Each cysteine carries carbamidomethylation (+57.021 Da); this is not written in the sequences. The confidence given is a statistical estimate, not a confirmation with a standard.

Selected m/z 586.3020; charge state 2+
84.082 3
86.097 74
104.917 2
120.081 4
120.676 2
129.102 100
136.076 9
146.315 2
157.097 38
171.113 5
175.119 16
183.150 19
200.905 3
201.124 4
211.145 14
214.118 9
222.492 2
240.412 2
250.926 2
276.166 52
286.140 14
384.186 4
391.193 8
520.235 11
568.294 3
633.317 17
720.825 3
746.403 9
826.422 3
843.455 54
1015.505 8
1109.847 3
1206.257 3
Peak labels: 175.119 -> y1 +R, 276.166 -> y2 +T, 391.193 -> y3 +D, 520.235 -> y4 +E, 633.317 -> y5 +L, 746.403 -> y6 +L, 843.455 -> y7 +P, 1015.505 -> y9 +GD, 157.097 -> b1 +(carb)-I, 214.118 -> b2 +G, 826.422 -> y7-NH3, 129.102 -> a1, 183.150 -> internal PL-CO, 211.145 -> internal PL, 568.294 -> internal PLLED, 86.097 -> Imm-L/I
First choice: (carb)-IGDPLLEDTR
Estimated probability: 0.99
Other contenders: n/a
Elemental formula: C49H82N14O19

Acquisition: Species sampled: Homo sapiens. Sample details: material: lung tissue; clinical group: lung squamous cell carcinoma tumor; method: label-free LC-MS/MS, Q Exactive, basic reversed-phase fractionation; fraction: bRPLC fraction 01. The proteins had been digested by trypsin. The technique used to fragment the peptides was HCD.